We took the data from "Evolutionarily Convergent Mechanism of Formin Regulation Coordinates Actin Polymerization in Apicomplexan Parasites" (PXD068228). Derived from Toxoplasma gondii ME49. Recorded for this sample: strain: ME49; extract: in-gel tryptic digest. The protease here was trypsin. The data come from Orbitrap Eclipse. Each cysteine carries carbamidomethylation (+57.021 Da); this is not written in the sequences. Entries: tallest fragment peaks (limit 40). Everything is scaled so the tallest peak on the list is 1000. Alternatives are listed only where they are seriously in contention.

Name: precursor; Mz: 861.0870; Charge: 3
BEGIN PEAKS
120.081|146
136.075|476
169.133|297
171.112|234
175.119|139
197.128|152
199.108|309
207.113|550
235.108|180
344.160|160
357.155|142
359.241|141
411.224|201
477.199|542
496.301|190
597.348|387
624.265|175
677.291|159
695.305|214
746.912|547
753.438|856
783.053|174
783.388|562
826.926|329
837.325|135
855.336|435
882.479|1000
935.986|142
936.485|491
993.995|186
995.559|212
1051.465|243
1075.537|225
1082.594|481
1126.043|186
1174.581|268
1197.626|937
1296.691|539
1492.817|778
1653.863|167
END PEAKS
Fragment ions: 175.12 [y1 +R]; 359.24 [y3 +AL]; 496.30 [y4 +H]; 597.35 [y5 +T]; 753.44 [y7 +GV]; 882.48 [y8 +E]; 995.56 [y9 +I]; 1082.59 [y10 +S]; 1197.63 [y11 +D]; 1296.69 [y12 +V]; 1492.82 [y14 +PV]; 746.91 [y14^2]; 826.93 [y15^2 +C]; 935.99 [y17^2 +FA]; 783.05 [y21^3]; 235.11 [b2 +AY]; 207.11 [a2]; 169.13 [internal PV-28]; 171.11 [internal PT-28]; 197.13 [internal PV]; 199.11 [internal PT]; 411.22 [internal PVVD]; 477.20 [internal PTYD]; 624.27 [internal PTYDF]; 695.31 [internal PTYDFA]; 120.08 [F immonium]; 136.08 [Y immonium]
Sequence: AYPTYDFACPVVDSIEGVTHALR (almost certain, 99%)
PTMs: only the fixed ones; Theoretical neutral mass: 2580.2319 Da; Precursor mass error: +2.8 ppm; Explained intensity: 75%; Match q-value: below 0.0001; Protein match: glutamate--tRNA ligase (TGME49_263870, S8F214)